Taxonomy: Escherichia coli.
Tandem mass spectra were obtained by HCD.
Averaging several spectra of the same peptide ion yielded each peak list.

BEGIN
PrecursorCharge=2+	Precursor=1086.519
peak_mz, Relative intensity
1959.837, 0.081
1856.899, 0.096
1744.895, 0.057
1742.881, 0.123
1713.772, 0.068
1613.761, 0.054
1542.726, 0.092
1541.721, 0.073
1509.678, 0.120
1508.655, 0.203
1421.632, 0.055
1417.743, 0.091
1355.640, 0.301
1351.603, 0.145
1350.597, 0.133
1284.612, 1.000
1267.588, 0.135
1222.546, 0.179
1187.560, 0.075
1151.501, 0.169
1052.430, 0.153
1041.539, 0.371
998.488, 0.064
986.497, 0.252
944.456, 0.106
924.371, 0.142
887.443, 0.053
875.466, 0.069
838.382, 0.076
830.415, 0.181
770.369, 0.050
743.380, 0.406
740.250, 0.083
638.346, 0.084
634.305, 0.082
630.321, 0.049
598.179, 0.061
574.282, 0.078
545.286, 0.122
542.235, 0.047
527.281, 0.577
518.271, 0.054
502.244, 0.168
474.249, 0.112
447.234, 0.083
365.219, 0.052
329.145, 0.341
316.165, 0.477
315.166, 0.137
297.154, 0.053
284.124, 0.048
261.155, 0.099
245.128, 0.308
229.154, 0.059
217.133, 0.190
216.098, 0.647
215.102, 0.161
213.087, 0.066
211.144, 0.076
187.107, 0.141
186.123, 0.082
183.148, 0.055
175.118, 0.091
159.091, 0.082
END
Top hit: SQVPFAWAPGWN(deam)SPQAWNK [99%]
Modifications: deamidation on N12
Molecular formula: C103H138N26O27
Intensity explained: 30%
Bonds covered: 10 of 18
Source protein: NADH-quinone oxidoreductase subunit G (nuoG, P33602)
Location: 749-767
Species: Escherichia coli
Marked peaks:
| m/z | ion |
|---|---|
| 261.16 | y2 |
| 447.23 | y3 |
| 518.27 | y4 |
| 743.38 | y6 |
| 830.42 | y7 |
| 1542.73 | y13 |
| 1613.76 | y14 |
| 216.10 | b2 |
| 315.17 | b3 |
| 630.32 | b6 |
| 887.44 | b8 |
| 1267.59 | y11-H2O |
| 634.31 | y11-H2O(2+) |
| 297.15 | b3-H2O |
| 1509.68 | b14-NH3 |
| 316.17 | internal PFA |
| 502.24 | internal PFAW |
| 159.09 | imm W |